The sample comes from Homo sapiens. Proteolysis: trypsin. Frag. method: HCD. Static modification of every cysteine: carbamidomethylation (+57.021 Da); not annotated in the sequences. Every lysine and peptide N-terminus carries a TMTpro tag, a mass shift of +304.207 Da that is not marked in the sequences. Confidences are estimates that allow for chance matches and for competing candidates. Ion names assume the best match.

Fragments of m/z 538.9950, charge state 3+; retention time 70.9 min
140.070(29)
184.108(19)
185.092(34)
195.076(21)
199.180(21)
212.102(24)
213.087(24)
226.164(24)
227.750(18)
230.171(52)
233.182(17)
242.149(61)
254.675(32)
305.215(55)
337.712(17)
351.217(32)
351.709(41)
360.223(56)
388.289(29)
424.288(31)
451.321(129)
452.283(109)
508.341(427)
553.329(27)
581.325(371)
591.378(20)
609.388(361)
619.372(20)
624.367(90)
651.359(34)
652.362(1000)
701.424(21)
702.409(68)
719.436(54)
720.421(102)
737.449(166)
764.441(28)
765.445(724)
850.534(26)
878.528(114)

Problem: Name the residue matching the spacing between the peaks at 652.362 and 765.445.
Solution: That is a gap of 113.083, so it matches leucine or isoleucine (L/I) (residue mass 113.084).

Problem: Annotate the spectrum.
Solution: b3 (652.362), b4 (765.445), y2 (508.341), b2 (581.325), y3 (609.388), y4 (737.449), y1 (451.321), b5 (878.528), b1 (452.283), y4-NH3 (720.421), a3 (624.367), internal-LQ (242.149), y4-H2O(2+) (360.223), whole tag (305.215), y4-H2O (719.436), y2(2+) (254.675), a1 (424.288), a2 (553.329), y5 (850.534), y1(2+) (226.164), y3-H2O (591.378)

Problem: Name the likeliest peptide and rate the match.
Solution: FEALLQTGK
Est. probability: 0.99

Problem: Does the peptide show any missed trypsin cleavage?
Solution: No.

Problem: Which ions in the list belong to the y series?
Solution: y1, y2, y3, y4 and y5.